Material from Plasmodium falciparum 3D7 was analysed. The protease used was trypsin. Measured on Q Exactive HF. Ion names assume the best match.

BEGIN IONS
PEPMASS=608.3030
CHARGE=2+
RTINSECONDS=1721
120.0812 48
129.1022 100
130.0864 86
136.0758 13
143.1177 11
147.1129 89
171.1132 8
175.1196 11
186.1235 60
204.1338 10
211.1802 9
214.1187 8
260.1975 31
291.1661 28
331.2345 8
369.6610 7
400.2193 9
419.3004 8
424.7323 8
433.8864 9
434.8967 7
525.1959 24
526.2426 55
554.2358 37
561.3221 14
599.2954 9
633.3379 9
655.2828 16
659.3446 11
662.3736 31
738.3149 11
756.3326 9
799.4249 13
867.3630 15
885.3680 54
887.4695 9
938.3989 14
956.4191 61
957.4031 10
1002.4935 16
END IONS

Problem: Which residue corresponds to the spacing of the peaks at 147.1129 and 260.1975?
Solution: Observed difference: 113.0846. Matching residue: leucine or isoleucine (L/I). Residue mass: 113.0841.

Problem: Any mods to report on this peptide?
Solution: Yes, this peptide has cyclisation to pyroglutamate on the N-terminus.

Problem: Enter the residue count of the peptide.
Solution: 11 residues.

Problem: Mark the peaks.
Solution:
120.0812	imm. F
129.1022	y1-H2O
130.0864	y1-NH3
147.1129	y1
260.1975	y2
331.2345	y3
369.6610	b7-H2O^2+
400.2193	y7^2+
526.2426	b10-H2O^2+
554.2358	b5
561.3221	y5
599.2954	precursor-H2O^2+
655.2828	b6
662.3736	y6
738.3149	b7-H2O
756.3326	b7
799.4249	y7
867.3630	b8-H2O
885.3680	b8
938.3989	b9-H2O
956.4191	b9

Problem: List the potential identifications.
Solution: (-17.03)-QGTFHTTEALK
Probability correct: 99%

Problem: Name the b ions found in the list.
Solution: b5, b6, b7, b8 and b9.

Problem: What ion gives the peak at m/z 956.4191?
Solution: The signal at m/z 956.4191 is annotated b9: the first 9 residues (QGTFHTTEA), charge 1+.

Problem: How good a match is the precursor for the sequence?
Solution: The expected m/z is 608.3039, making the error -1.4 ppm.